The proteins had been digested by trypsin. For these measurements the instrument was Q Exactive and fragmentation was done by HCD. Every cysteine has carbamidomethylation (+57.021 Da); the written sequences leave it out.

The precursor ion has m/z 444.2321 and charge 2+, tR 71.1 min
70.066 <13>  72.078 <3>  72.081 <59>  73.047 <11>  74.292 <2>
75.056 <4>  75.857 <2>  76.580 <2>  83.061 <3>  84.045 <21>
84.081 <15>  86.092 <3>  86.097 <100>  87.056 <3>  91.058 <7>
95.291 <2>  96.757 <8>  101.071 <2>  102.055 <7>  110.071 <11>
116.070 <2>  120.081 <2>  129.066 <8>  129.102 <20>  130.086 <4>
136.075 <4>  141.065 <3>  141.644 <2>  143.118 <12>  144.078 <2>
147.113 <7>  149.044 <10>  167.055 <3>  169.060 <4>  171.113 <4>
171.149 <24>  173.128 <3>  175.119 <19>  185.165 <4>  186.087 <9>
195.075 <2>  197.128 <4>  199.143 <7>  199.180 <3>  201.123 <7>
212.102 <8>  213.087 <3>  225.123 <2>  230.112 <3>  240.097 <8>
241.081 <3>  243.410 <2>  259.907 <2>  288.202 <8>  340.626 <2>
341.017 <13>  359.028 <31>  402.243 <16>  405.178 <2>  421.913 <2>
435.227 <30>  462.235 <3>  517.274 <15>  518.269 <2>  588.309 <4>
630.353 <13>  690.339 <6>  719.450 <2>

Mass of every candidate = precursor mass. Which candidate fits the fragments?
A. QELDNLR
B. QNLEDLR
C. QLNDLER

A, i.e. QELDNLR. Per candidate, the matched b and y ions number 5 for A, 2 for B and 1 for C.

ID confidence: near certain, 99%
Assigned peaks: 84.045 = immonium E-H2O; 86.097 = immonium L/I; 87.056 = immonium N; 101.071 = a1; 102.055 = immonium E; 175.119 = y1; 230.112 = a2; 240.097 = b2-H2O; 241.081 = b2-NH3; 288.202 = y2; 402.243 = y3; 435.227 = precursor-H2O++; 517.274 = y4; 630.353 = y5